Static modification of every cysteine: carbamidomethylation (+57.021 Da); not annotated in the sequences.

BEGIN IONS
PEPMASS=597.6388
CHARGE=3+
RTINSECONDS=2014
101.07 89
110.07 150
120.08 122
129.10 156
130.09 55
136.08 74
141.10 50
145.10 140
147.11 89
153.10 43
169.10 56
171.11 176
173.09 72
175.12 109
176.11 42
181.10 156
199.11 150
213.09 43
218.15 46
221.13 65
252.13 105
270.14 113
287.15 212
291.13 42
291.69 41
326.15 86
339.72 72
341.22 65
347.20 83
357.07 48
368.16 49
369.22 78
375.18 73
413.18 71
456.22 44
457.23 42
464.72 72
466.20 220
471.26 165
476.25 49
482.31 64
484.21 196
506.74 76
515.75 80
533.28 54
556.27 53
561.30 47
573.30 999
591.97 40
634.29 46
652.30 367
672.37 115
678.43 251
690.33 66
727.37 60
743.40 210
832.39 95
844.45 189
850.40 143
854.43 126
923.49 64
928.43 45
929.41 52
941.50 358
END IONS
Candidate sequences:
#1 STHSAPAPTPTAVPEATR | confident
Modifications: none | Monoisotopic mass: 1789.8959 Da | Error: -0.7 ppm | Share of listed intensity explained: 73% | Cleavages seen: 14 of 17 | Protein's organism: Mus musculus | Measured neutral mass: 1789.895 Da | Order taken from the database: S1-H3, A16-T17
Peaks accounted for:
573.30	y5
652.30	b7
941.50	y9
466.20	b5-18
287.15	y5(2+)
743.40	y7
484.21	b5
844.45	y8
171.11	internal AV
471.26	y9(2+)
181.10	internal PT-18
199.11	internal PT
110.07	Imm-H
850.40	b9
145.10	internal TA-28
672.37	y6
270.14	internal APT
175.12	y1
252.13	internal APT-18
832.39	b9-18
326.15	b3
347.20	y3
515.75	b11-18(2+)
369.22	internal PTAV
375.18	b8(2+)
173.09	internal TA
413.18	b4
923.49	y9-18
169.10	internal AP
556.27	y5-17
141.10	internal AP-28
476.25	y4
561.30	y11-18(2+)
634.29	b7-18
456.22	a5
291.13	b6(2+)
591.97	precursor-17(3+)

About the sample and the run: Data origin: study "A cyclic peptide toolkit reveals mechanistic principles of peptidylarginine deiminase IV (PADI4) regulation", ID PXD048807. The sample derives from Mus musculus. Conditions of this sample: strain: E14 mouse embryonic stem cells; material: cell lysate; genotype: stable expression of human PADI4; extract: cyclic peptide pull-down. Proteins were cut into peptides with trypsin. The peptide ions were fragmented by HCD; the mass spectrometer was Q Exactive.